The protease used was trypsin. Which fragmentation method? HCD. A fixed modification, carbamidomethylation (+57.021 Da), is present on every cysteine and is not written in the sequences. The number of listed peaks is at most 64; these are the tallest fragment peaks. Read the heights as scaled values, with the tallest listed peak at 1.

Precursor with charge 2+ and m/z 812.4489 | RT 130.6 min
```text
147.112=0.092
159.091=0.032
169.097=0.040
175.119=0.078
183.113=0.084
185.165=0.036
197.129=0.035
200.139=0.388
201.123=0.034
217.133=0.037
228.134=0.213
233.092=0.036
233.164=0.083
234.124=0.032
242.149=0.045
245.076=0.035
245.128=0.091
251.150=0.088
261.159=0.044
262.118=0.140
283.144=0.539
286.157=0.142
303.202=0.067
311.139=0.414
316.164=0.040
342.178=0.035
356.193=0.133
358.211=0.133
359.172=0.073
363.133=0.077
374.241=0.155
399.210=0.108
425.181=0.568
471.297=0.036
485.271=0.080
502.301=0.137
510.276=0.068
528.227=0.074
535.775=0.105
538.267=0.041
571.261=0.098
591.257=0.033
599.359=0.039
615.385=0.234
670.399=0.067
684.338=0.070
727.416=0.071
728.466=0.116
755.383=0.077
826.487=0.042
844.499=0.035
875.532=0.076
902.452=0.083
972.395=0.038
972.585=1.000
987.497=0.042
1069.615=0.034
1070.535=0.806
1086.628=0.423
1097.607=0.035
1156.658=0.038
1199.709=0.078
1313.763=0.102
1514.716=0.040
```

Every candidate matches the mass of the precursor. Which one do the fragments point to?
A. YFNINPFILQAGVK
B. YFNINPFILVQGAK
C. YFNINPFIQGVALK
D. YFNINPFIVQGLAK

A, sequence YFNINPFILQAGVK. The number of matched b and y ions is 14 for A, 12 for B, 11 for C and 11 for D.

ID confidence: very high
Peak identities: y1 at 147.11; y3 at 303.20; y4 at 374.24; y5 at 502.30; y6 at 615.39; y7 at 728.47; y8 at 875.53; y9 at 972.59; y10 at 1086.63; y11 at 1199.71; y12 at 1313.76; b2 at 311.14; b3 at 425.18; b4 at 538.27; y5-NH3 at 485.27; a2 at 283.14; int(NI-CO) at 200.14; int(PF-CO) at 217.13; int(NI) at 228.13; int(FI-CO) at 233.16; int(FN-CO) at 234.12; int(LQ) at 242.15; int(PF) at 245.13; int(FI) at 261.16; int(FN) at 262.12; int(NIN) at 342.18; int(QAGV) at 356.19; int(PFI) at 358.21; int(NPF) at 359.17; int(PFIL) at 471.30; int(PFILQ) at 599.36